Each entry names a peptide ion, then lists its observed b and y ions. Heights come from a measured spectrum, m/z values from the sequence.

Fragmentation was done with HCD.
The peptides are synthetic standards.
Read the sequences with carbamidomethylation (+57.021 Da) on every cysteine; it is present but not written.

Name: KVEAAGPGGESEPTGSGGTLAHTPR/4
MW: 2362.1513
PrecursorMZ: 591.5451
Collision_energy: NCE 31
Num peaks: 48
175.119 1 y1
228.171 1 b2
255.643 2 y4 2+
272.172 6 y2
291.161 1 y5 2+
327.184 1 b7 2+
347.703 1 y6 2+
355.695 4 b8 2+
357.213 4 b3
373.219 7 y3
384.206 2 b9 2+
385.535 1 y12 3+
398.227 1 y7 2+
417.886 52 y13 3+
426.738 1 y8 2+
428.250 3 b4
448.727 3 b10 2+
455.249 4 y9 2+
492.243 3 b11 2+
498.765 5 y10 2+
499.287 10 b5
510.278 7 y4
527.275 21 y11 2+
556.309 12 b6
556.765 2 b12 2+
577.799 19 y12 2+
581.315 7 y5
603.290 4 y19 3+
622.298 2 y20 3+
626.326 100 y13 2+
690.847 2 y14 2+
694.399 3 y6
710.383 4 b8
734.363 6 y15 2+
767.405 7 b9
795.447 1 y7
798.884 1 y16 2+
827.395 1 y17 2+
852.469 2 y8
855.906 1 y18 2+
896.447 10 b10
909.490 4 y9
983.479 4 b11
996.522 1 y10
1053.544 4 y11
1112.522 8 b12
1154.591 2 y12
1251.644 1 y13

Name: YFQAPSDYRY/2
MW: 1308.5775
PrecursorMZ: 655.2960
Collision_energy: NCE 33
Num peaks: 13
311.139 16 b2
338.182 7 y2
400.682 15 y6 2+
436.201 1 y7 2+
439.198 18 b3
501.246 57 y3
510.235 4 b4
616.273 4 y4
703.305 8 y5
800.357 100 y6
871.394 55 y7
999.453 34 y8
1146.521 4 y9

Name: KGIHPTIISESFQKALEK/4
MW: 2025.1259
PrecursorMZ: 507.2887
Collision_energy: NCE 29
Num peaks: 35
147.113 47 y1
186.124 2 b2
218.637 4 b4 2+
276.155 6 y2
294.689 2 y5 2+
317.687 12 b6 2+
374.229 7 b7 2+
389.239 5 y3
427.235 3 y11 3+
430.771 7 b8 2+
432.253 6 y7 2+
436.267 65 b4
460.277 17 y4
464.929 3 y12 3+
475.769 30 y8 2+
530.963 100 y14 3+
538.809 7 b10 2+
540.290 6 y9 2+
546.638 4 b15 3+
576.649 8 y15 3+
582.325 12 b11 2+
583.806 45 y10 2+
588.372 17 y5
614.344 6 y16 3+
633.351 41 y17 3+
634.367 9 b6
640.348 43 y11 2+
696.890 29 y12 2+
716.430 11 y6
719.888 3 b13 2+
795.940 9 y14 2+
819.454 5 b15 2+
863.499 3 y7
950.531 4 y8
1166.605 4 y10

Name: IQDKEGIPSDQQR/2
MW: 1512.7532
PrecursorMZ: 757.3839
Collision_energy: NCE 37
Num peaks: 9
175.119 9 y1
242.150 14 b2
357.177 7 b3
431.236 24 y3
730.348 100 y6
900.453 38 y8
1029.496 27 y9
1157.591 14 y10
1272.618 19 y11

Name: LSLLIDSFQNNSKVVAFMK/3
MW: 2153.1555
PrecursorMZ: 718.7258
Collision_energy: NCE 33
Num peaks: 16
147.113 57 y1
201.123 100 b2
278.153 38 y2
314.207 76 b3
425.222 29 y3
427.292 24 b4
496.259 49 y4
595.327 11 y5
694.396 11 y6
706.871 25 y12 2+
750.387 47 y13 2+
807.901 77 y14 2+
864.443 83 y15 2+
920.985 39 y16 2+
1021.043 8 y18 2+
1137.609 30 y10

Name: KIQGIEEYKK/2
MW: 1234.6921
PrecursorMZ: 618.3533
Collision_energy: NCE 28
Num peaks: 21
147.113 58 y1
242.186 30 b2
275.208 28 y2
370.245 21 b3
399.721 2 b7 2+
427.266 3 b4
438.271 39 y3
497.764 17 y8 2+
540.350 19 b5
545.301 6 b9 2+
554.306 54 y9 2+
567.314 18 y4
669.393 16 b6
696.356 24 y5
798.436 44 b7
809.440 8 y6
866.462 77 y7
961.499 63 b8
994.520 100 y8
1089.594 54 b9
1107.604 77 y9

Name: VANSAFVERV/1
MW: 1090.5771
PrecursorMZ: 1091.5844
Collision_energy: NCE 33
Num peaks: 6
274.187 11 y2
372.188 3 b4
443.225 7 b5
590.293 7 b6
974.505 9 b9
992.516 100 y9

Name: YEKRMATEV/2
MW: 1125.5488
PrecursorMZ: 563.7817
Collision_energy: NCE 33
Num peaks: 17
118.086 37 y1
247.129 7 y2
293.113 43 b2
348.177 8 y3
390.197 5 b6 2+
417.729 42 y7 2+
440.721 21 b7 2+
482.250 31 y8 2+
505.242 73 b8 2+
577.309 15 b4
706.355 35 y6
708.350 11 b5
779.387 51 b6
834.450 100 y7
880.435 32 b7
963.493 52 y8
1009.477 67 b8